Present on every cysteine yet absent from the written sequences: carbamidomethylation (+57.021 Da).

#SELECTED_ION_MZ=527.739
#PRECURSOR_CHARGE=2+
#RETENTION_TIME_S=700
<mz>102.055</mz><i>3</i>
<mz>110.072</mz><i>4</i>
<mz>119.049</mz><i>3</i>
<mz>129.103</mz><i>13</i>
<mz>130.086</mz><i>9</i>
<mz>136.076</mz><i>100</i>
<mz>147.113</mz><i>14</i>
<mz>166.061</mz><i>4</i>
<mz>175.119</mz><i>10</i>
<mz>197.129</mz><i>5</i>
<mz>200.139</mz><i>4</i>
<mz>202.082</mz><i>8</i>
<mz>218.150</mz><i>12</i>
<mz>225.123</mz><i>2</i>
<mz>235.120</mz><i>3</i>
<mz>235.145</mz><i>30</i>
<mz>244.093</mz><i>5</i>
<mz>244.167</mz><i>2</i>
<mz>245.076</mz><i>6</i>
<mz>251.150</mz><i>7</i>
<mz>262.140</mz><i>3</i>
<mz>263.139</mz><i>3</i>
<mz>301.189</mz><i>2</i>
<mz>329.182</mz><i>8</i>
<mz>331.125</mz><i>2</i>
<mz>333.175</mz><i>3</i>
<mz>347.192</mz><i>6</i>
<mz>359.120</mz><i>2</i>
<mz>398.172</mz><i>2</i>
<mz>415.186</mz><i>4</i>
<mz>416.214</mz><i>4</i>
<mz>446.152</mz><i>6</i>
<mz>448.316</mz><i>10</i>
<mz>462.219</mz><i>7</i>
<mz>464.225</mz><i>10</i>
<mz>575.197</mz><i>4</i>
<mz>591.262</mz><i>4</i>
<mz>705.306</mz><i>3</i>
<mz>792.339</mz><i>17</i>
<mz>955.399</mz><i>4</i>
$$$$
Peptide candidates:
1. VYSNEDEAK: 99%
Modifications: none; Formula: C44H67N11O19; Theoretical neutral mass: 1053.4615 Da; Intensity explained: 76%; Cleavages seen: 8 of 8; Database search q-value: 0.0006; Protein's organism: Drosophila melanogaster; Neutral mass: 1053.463 Da
Assignments:
136.076 Y immonium
235.145 a_2
792.339 y_7
147.113 y_1
129.103 y_1-H2O
218.150 y_2
130.086 y_1-NH3
202.082 int. SN
329.182 y_3-H2O
462.219 y_4
446.152 int. SNED
245.076 int. ED
347.192 y_3
244.093 int. NE
955.399 y_8
591.262 y_5
200.139 y_2-H2O
705.306 y_6
263.139 b_2
102.055 E immonium
359.120 int. NED
331.125 int. SNE

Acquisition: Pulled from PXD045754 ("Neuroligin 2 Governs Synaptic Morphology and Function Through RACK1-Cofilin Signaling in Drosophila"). The sample comes from Drosophila melanogaster. The study asks how Drosophila Neuroligin 2 (DNlg2) controls F-actin assembly at the neuromuscular junction. Mass spectrometry was used to find DNlg2-interacting proteins. One experiment used GFP-Trap pull-down of EGFP-tagged DNlg2 against a GFP-only control. The other used GST pull-downs of the extracellular and intracellular DNlg2 fragments incubated with adult fly head lysate. Sample conditions: extract: affinity pull-down. The proteins underwent trypsin digestion. Mass spectrometer: Q Exactive. Fragmentation method: HCD.